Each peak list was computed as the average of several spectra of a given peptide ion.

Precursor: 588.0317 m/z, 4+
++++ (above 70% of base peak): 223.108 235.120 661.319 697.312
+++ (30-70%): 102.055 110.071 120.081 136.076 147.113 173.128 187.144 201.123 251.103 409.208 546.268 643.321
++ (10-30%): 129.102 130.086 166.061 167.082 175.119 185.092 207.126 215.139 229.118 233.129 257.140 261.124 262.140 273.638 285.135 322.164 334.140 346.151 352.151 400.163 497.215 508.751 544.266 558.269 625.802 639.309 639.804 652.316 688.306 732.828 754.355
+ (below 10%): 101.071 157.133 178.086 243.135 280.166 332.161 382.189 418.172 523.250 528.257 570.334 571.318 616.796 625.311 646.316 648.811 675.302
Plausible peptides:
* SYTLPSLPYAYDALEPHFDK and a sodium ion in place of a proton (+21.982 Da), position not fixed by the fragments - strong, 90%
Protein match: Superoxide dismutase [Mn] (sodA, P00448) | Location: 2-21
Labelled peaks: 102.055: immonium E | 110.071: immonium H | 120.081: immonium F | 129.102: y1-H2O+ | 130.086: y1-NH3+ | 136.076: immonium Y | 147.113: y1+ | 167.082: internal-PS-H2O | 173.128: internal-SL-CO | 185.092: internal-PS | 187.144: internal-TL-CO | 201.123: internal-SL | 207.126: internal-PH-CO | 215.139: internal-TL | 223.108: a2+ | 233.129: internal-PY-CO | 235.120: internal-PH | 243.135: internal-LE | 251.103: b2+ | 257.140: internal-HF-CO | 261.124: internal-PY | 262.140: y2+ | 273.638: y4++ | 285.135: internal-HF | 322.164: y5++ | 332.161: internal-PYA | 334.140: b3-H2O+ | 352.151: b3+ | 382.189: internal-PHF | 400.163: internal-HFD | 409.208: y3+ | 497.215: internal-PHFD | 528.257: y4-H2O+ | 546.268: y4+ | 625.311: y5-H2O+ | 643.321: y5+ | 754.355: y6-H2O+

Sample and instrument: The sample analysed here came from Escherichia coli. Fragmentation type: HCD.